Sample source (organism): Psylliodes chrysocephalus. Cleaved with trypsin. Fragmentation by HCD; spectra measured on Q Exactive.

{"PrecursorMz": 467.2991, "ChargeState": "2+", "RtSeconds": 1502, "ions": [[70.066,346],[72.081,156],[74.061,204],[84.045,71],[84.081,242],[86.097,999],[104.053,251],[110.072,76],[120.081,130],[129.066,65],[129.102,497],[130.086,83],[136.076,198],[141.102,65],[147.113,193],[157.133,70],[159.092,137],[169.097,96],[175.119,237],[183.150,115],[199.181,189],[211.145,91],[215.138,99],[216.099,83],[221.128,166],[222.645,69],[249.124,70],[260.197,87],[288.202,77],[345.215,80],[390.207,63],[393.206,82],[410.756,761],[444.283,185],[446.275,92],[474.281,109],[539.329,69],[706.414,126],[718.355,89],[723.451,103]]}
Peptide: LPALHIAAK, near certain
PTMs: none
Elemental formula: C44H76N12O10
Calculated monoisotopic mass: 932.5807 Da
Error: +3.1 ppm
Backbone bonds with an ion: 4 of 8
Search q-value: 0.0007
Measured neutral mass: 932.584 Da
Peak identities: y1 = 147.113, y5 = 539.329, y7 = 723.451, y8^2+ = 410.756, b2 = 211.145, y1-18 = 129.102, y1-17 = 130.086, a2 = 183.150, int PA-28 = 141.102, int PA = 169.097, immonium P = 70.066, immonium K-17 = 84.081, immonium L/I = 86.097, immonium H = 110.072